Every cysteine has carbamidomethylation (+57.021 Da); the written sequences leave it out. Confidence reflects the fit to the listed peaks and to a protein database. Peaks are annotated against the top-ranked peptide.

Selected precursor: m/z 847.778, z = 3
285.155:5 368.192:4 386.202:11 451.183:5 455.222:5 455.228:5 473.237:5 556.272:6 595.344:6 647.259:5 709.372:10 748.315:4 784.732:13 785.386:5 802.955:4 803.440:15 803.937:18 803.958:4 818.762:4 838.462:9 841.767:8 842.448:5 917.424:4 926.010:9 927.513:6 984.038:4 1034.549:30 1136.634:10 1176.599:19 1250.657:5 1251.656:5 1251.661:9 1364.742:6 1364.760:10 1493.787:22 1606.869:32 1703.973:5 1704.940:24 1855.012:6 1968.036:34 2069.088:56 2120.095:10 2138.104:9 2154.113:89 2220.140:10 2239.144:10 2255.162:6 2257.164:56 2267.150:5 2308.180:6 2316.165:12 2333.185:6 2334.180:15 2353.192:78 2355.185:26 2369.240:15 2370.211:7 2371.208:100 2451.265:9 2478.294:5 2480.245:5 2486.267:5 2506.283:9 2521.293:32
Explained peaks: [(2371.21, "y21"), (2353.19, "y21-H2O"), (2069.09, "y18"), (2257.16, "y20"), (1968.04, "y17"), (1606.87, "y14"), (1493.79, "y13"), (803.94, "y14++"), (386.20, "b4"), (1136.63, "y10"), (2239.14, "y20-H2O"), (838.46, "y7"), (2138.10, "y19-H2O"), (841.77, "precursor-H2O+++"), (595.34, "y5"), (1364.74, "y12"), (556.27, "b6-H2O"), (473.24, "b5"), (455.22, "b5-H2O"), (285.16, "b3"), (1251.66, "y11"), (451.18, "int(STDF)"), (368.19, "b4-H2O")]
Best candidate: AVNTSTDFVIQ[Deamidated]LDNAIKN[Deamidated]SYVVK [75%]; AVNTSTDFVIQLDNAIKN[Deamidated]SYVVK via the M+1 peak [20%]
A deamidated peptide is hard to tell from a heavier isotope of the unmodified one.
Neutral mass: 2540.312 Da

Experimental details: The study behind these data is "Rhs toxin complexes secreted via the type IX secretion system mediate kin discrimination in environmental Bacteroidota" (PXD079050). Source organism: Chryseobacterium nematophagum. Experimental condition: material: culture supernatant (secreted proteins); genotype: wild type; time: overnight culture; extract: TCA precipitation. The digestion used trypsin. Acquired on timsTOF HT.